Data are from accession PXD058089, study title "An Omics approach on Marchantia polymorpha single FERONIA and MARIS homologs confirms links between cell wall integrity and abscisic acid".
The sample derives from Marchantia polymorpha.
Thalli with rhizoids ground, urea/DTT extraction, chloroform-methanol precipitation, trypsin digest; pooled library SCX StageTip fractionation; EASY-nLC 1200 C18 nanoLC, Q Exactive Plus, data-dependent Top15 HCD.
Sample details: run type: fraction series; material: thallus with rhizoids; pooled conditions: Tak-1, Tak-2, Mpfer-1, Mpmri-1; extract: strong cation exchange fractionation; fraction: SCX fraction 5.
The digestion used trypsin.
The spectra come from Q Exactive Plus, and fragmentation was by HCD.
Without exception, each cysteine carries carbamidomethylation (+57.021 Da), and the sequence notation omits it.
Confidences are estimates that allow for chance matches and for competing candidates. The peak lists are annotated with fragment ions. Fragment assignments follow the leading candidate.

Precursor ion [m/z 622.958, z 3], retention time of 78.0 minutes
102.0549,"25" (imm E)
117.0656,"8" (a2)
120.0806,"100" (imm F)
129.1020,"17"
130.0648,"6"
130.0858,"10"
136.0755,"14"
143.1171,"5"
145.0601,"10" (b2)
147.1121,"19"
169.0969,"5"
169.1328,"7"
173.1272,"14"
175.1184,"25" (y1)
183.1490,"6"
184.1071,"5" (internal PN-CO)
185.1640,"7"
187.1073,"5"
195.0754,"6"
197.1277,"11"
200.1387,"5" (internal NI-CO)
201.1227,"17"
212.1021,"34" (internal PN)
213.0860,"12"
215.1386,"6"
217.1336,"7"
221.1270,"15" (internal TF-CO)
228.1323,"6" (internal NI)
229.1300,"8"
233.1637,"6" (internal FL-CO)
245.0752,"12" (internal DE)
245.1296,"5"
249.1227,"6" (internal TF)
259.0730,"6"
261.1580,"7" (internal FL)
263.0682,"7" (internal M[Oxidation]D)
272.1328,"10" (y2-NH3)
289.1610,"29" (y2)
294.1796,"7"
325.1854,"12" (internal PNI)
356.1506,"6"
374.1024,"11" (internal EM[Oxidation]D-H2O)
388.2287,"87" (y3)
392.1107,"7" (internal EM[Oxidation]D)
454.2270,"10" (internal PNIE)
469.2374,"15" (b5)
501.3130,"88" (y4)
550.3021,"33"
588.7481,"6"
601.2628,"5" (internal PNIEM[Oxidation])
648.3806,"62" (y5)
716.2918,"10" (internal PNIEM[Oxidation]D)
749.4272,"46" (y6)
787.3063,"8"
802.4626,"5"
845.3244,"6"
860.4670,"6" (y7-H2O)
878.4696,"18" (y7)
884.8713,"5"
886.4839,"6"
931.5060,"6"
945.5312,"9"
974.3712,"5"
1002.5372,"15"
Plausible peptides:
- GSPNIEM[Oxidation]DEETFLVNR, probability 0.99
Modifications: oxidation on M7
Theoretical neutral mass: 1865.8465 Da
Share of listed intensity explained: 69%
Bond coverage: 9 of 15
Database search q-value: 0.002
Measured neutral mass: 1865.852 Da
Order taken from the database: G1-S2, P3-I5, E6-E9